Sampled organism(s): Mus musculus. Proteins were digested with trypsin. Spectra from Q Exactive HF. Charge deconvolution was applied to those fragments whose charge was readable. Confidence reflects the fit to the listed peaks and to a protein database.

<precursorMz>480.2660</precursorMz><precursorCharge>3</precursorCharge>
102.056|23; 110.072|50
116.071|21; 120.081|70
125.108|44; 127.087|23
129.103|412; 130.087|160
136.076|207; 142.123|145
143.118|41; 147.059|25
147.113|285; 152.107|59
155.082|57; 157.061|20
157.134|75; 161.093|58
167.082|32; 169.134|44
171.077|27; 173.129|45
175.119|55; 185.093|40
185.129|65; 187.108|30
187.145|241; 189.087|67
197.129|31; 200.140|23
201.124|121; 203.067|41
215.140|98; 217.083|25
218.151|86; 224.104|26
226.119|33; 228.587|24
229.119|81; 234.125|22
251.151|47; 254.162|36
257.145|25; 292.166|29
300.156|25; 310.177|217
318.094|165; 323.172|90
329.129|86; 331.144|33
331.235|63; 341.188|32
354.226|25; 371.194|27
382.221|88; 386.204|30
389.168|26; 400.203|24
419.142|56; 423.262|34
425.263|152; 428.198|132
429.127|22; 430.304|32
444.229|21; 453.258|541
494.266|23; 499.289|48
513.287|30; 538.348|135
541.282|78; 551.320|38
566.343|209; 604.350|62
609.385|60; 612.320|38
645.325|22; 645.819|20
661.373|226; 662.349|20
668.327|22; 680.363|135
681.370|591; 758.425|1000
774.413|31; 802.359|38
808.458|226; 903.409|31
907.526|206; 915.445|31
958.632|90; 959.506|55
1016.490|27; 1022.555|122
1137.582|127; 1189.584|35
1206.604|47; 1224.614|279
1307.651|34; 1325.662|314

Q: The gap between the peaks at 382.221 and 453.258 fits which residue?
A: Taking the difference yields 71.037, in agreement with alanine (A), residue mass 71.037.

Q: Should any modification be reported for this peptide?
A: Yes - propionamide on C10.

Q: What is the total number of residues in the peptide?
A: Residues: 14.

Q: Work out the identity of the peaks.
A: y1-H2O+ (129.10), y1-NH3+ (130.09), y1+ (147.11), y2-H2O+ (200.14), y2-NH3+ (201.12), y2+ (218.15), int(PGA) (226.12), b2+ (254.16), int(ALD) (300.16), int(PGC(+71.04)) (329.13), int(GC(+71.04)V) (331.14), y3+ (331.24), b7++ (341.19), a4+ (354.23), int(AALD) (371.19), b4+ (382.22), a5+ (425.26), int(PGC(+71.04)V) (428.20), y4+ (430.30), int(GC(+71.04)VI) (444.23), b5+ (453.26), a6+ (538.35), int(PGC(+71.04)VI) (541.28), b6+ (566.34), y5+ (604.35), int(PGC(+71.04)VIA) (612.32), y6+ (661.37), b7+ (681.37), y7+ (758.43)

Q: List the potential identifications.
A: RPGAALDPGC(+71.04)VIAK
Confidence in the match: fairly high, 90%

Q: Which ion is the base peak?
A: Assignment for m/z 758.425: y7+, i.e. the last 7 residues (PGCVIAK), charge 1+.

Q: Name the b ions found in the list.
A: b2, b4, b5, b6 and b7.

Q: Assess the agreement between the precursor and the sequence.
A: Theory gives m/z 480.2660; the error is then 0.0 ppm.